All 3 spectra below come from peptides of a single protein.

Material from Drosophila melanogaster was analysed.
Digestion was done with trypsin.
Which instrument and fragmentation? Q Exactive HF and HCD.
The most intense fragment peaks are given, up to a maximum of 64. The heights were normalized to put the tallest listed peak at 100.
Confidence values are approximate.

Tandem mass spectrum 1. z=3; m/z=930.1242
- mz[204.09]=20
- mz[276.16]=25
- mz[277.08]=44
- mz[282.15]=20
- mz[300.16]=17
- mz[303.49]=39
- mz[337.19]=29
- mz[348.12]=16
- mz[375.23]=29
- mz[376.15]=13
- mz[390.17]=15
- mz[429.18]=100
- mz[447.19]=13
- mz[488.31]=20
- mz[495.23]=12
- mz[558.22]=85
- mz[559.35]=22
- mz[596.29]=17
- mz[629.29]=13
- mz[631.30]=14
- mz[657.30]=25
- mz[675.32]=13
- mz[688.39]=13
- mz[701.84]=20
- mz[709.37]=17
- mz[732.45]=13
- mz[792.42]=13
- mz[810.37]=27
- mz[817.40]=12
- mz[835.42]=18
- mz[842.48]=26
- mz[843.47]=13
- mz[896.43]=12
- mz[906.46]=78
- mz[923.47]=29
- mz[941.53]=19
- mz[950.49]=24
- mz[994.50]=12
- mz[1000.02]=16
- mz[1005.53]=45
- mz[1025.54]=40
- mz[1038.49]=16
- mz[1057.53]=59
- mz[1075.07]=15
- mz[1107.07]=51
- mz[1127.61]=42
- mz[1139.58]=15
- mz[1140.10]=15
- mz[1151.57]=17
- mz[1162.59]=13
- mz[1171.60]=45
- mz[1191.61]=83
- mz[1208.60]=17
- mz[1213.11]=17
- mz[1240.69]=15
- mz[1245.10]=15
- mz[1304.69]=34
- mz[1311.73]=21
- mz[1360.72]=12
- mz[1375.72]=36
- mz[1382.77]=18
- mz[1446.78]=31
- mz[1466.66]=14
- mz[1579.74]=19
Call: EGLM(ox)EVDVTTNHAAIWVAM(ox)EALVEK (prob. 99%)
Peak identities: 276.16: y2; 277.08: int M(ox)E; 282.15: b3-H2O; 300.16: b3; 348.12: int AM(ox)E; 375.23: y3; 376.15: int M(ox)EV; 390.17: int LM(ox)E; 429.18: b4-H2O; 447.19: b4; 488.31: y4; 558.22: b5-H2O; 559.35: y5; 657.30: b6-H2O; 688.39: y6; 792.42: y14²⁺; 835.42: y7; 906.46: y8; 941.53: y9-CH4SO; 950.49: y17²⁺; 1000.02: y18²⁺; 1005.53: y9; 1025.54: y19-CH4SO²⁺; 1057.53: y19²⁺; 1075.07: y20-CH4SO²⁺; 1107.07: y20²⁺; 1127.61: y10-CH4SO; 1162.59: y21-H2O²⁺; 1171.60: y21²⁺; 1191.61: y10; 1213.11: y22-CH4SO²⁺; 1240.69: y11-CH4SO; 1245.10: y22²⁺; 1304.69: y11; 1311.73: y12-CH4SO; 1375.72: y12; 1382.77: y13-CH4SO; 1446.78: y13; 1466.66: b14-H2O; 1579.74: b15-H2O

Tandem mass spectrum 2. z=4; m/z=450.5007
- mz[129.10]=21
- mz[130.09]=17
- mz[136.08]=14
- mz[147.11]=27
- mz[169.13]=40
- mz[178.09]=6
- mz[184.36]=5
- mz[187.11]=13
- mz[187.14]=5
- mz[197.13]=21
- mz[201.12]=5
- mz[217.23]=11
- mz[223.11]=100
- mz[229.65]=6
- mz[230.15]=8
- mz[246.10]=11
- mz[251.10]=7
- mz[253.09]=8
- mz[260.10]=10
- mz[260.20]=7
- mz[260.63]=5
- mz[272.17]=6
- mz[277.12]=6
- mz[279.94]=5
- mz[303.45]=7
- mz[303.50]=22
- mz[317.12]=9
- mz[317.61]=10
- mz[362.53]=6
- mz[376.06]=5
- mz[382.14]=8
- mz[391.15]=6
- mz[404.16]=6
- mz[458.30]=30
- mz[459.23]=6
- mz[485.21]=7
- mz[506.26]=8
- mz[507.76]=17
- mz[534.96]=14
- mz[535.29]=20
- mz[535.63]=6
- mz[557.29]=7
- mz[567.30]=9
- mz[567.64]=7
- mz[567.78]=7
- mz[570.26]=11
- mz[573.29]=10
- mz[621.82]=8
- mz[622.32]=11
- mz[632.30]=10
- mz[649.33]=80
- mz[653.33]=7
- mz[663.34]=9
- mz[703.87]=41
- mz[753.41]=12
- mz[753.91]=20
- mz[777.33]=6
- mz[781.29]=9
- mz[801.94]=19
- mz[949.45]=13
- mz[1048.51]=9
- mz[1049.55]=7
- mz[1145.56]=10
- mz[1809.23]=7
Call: VPPVSNRPHEVEPTIK (prob. 99%)
Peak identities: 129.10: y1-H2O; 130.09: y1-NH3; 147.11: y1; 169.13: a2; 197.13: b2; 229.65: y4²⁺; 260.20: y2; 458.30: y4; 534.96: y14³⁺; 535.29: y14³⁺ iso1; 557.29: b10²⁺; 703.87: y12²⁺; 753.41: y13²⁺; 753.91: y13²⁺ iso1; 801.94: y14²⁺; 1049.55: y9

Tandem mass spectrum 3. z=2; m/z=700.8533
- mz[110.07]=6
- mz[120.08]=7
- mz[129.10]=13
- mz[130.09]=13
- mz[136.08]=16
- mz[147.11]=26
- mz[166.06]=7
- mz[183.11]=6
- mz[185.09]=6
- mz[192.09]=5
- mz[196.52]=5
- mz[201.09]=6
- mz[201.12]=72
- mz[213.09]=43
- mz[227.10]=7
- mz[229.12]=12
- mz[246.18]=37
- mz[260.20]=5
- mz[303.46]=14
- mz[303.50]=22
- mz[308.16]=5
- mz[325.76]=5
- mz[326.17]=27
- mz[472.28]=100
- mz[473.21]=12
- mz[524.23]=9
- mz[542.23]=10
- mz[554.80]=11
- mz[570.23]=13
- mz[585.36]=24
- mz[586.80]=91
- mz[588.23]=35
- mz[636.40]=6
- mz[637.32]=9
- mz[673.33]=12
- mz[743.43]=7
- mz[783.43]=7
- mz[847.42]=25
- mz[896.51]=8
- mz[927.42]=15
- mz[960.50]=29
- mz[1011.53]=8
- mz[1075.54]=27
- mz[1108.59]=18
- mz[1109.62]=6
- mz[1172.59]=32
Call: DLPDLM(ox)DIPEVK (prob. 99%)
Peak identities: 129.10: y1-H2O; 130.09: y1-NH3; 147.11: y1; 185.09: int PD-CO; 201.12: a2; 213.09: int PD; 227.10: int PE; 229.12: b2; 246.18: y2; 308.16: b3-H2O; 326.17: b3; 472.28: y4; 473.21: int PDLM(ox); 554.80: y10-CH4SO²⁺; 585.36: y5; 586.80: y10²⁺; 588.23: int PDLM(ox)D; 637.32: b6-CH4SO; 847.42: y7; 896.51: y8-CH4SO; 960.50: y8; 1075.54: y9; 1108.59: y10-CH4SO; 1172.59: y10

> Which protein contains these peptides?
LD24679p (Ar5, Q9VHX4).

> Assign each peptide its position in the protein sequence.
VPPVSNRPHEVEPTIK (81-96), EGLMEVDVTTNHAAIWVAMEALVEK (131-155), DLPDLMDIPEVK (232-243).

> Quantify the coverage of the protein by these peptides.
Covered: 53 of 329 residues = 16%.